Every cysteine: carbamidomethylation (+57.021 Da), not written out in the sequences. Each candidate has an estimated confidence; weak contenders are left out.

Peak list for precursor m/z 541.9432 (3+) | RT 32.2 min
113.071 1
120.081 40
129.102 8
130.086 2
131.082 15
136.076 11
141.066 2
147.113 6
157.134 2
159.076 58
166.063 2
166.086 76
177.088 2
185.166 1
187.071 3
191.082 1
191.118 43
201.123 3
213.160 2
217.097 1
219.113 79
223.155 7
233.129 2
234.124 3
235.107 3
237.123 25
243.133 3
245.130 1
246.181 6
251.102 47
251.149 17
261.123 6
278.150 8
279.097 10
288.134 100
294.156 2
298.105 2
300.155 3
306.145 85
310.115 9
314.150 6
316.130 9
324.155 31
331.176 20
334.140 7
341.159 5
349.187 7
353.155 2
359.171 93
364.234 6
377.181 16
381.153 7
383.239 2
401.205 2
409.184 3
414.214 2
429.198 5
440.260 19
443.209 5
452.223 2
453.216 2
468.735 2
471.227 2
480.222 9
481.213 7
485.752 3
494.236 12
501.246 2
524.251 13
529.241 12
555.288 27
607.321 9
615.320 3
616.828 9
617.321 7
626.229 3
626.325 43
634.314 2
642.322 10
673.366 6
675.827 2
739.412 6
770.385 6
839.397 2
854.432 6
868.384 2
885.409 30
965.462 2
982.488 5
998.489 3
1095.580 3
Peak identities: 147.113 is y1 +K, 246.181 is y2 +V, 383.239 is y3 +H, 440.260 is y4 +G, 555.288 is y5 +D, 278.150 is y5 2+, 626.325 is y6 +A, 739.412 is y7 +L, 854.432 is y8 +D, 982.488 is y9 +Q, 1095.580 is y10 +I, 616.828 is y11 2+ +H, 673.366 is y12 2+ +I, 279.097 is b2 +DY, 529.241 is b4 +IH, 642.322 is b5 +I, 770.385 is b6 +Q, 885.409 is b7 +D, 443.209 is b7 2+, 998.489 is b8 +L, 129.102 is y1-H2O, 130.086 is y1-NH3, 965.462 is y9-NH3, 377.181 is b6-NH3 2+, 868.384 is b7-NH3, 251.102 is a2, 501.246 is a4, 294.156 is internal GHV, 300.155 is internal DLA, 310.115 is internal DGH, 364.234 is internal IHI, 381.153 is internal ADGH, 409.184 is internal DGHV, 414.214 is internal YIH, 494.236 is internal HIQD, 136.076 is imm. Y
Ranking:
- DYIHIQDLADGHVK 0.99
Explained intensity: 30%
Bond coverage: 12 of 13
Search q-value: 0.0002
Observed mass: 1622.808 Da
Order not shown by the fragments: D1-Y2

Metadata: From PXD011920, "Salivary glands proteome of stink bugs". Conditions of this sample: material: salivary glands (mature females); extract: soluble protein, trypsin digest. Protease: trypsin. Spectrometer: Q Exactive Plus.